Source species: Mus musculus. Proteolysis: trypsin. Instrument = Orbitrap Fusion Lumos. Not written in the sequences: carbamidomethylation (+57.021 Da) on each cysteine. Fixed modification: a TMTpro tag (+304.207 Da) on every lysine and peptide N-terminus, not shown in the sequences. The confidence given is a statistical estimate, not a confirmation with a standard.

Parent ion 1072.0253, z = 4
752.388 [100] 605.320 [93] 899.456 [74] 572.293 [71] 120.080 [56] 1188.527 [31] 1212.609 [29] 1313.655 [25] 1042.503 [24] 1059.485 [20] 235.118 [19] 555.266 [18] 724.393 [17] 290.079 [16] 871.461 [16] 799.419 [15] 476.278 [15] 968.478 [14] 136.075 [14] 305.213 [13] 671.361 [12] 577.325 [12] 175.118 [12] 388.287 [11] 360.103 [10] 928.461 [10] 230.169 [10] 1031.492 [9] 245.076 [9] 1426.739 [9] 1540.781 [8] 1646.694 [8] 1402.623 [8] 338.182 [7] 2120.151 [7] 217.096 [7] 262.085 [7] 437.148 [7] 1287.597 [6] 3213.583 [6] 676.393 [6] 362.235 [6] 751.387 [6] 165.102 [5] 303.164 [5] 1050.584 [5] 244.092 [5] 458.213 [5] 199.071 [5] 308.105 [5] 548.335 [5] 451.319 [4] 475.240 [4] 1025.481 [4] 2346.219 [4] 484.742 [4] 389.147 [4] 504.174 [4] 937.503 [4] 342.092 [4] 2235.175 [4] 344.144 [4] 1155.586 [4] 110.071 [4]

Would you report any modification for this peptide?
No, none.

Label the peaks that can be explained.
110.071 (H immonium), 120.080 (F immonium), 136.075 (Y immonium), 175.118 (y1), 235.118 (int. PH), 244.092 (int. NE), 245.076 (int. DE), 262.085 (int. CE-CO), 290.079 (int. CE), 305.213 (tag ion), 308.105 (int. FC), 338.182 (y2), 342.092 (int. DED-H2O), 344.144 (int. EVD), 360.103 (int. DED), 362.235 (b1), 389.147 (int. CEV), 437.148 (int. FCE), 458.213 (y3-NH3), 475.240 (y3), 476.278 (b2), 504.174 (int. CEVD), 548.335 (int. DK), 555.266 (y4-NH3), 572.293 (y4), 577.325 (a3), 605.320 (b3), 671.361 (y5), 676.393 (int. QDK), 724.393 (a4), 752.388 (b4), 799.419 (y6), 871.461 (a5), 899.456 (b5), 928.461 (y7), 1025.481 (y8-NH3), 1031.492 (a6), 1042.503 (y8), 1059.485 (b6), 1155.586 (y9), 1188.527 (b7), 1212.609 (y10), 1287.597 (b8), 1313.655 (y11), 1402.623 (b9), 1426.739 (y12), 1540.781 (y13), 1646.694 (b11), 2120.151 (y15), 2235.175 (y16), 2346.219 (y17-NH3)

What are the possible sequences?
GNEFFCEVDEDYIQDKFNLTGLNEQVPHYR
Confidence: firm, 99%
Alternative assignments: none close